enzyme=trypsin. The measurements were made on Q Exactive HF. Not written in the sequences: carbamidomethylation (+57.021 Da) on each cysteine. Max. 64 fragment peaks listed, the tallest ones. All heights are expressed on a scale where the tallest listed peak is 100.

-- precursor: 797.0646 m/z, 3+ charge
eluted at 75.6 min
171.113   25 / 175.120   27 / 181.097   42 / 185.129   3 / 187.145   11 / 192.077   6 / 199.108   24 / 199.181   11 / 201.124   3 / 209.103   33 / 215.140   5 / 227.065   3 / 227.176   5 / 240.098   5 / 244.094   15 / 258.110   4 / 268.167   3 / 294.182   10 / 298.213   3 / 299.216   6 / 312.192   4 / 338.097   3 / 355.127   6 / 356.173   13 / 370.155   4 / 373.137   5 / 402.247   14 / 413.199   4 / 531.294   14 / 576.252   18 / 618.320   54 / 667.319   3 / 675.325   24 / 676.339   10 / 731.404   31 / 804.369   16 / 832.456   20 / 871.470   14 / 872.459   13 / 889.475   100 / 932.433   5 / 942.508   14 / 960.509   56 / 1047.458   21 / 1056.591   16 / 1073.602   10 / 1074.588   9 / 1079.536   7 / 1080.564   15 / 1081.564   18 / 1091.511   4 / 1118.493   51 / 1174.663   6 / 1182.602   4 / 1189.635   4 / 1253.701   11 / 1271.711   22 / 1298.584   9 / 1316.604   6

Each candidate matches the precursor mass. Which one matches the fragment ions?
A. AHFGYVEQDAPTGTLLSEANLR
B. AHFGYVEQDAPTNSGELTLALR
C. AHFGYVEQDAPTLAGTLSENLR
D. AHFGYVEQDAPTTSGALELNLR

C, namely AHFGYVEQDAPTLAGTLSENLR. How many b and y ions match? 15 for A, 14 for B, 21 for C and 15 for D.

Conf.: 0.99
What each peak is:
- 171.113: PT-CO internal
- 175.120: y(1)+
- 181.097: PT-H2O internal
- 185.129: LA internal
- 187.145: TL-CO internal
- 199.108: PT internal
- 201.124: LS internal
- 209.103: b(2)+
- 215.140: TL internal
- 240.098: EQ-H2O internal
- 244.094: QD internal
- 258.110: EQ internal
- 294.182: PTL-H2O internal
- 312.192: PTL internal
- 355.127: EQD-H2O internal
- 356.173: b(3)+
- 373.137: EQD internal
- 402.247: y(3)+
- 413.199: b(4)+
- 531.294: y(4)+
- 576.252: b(5)+
- 618.320: y(5)+
- 675.325: b(6)+
- 731.404: y(6)+
- 804.369: b(7)+
- 832.456: y(7)+
- 871.470: y(8)-H2O+
- 872.459: y(8)-NH3+
- 889.475: y(8)+
- 932.433: b(8)+
- 942.508: y(9)-H2O+
- 960.509: y(9)+
- 1047.458: b(9)+
- 1073.602: y(10)+
- 1118.493: b(10)+
- 1174.663: y(11)+
- 1253.701: y(12)-H2O+
- 1271.711: y(12)+
- 1298.584: b(12)-H2O+
- 1316.604: b(12)+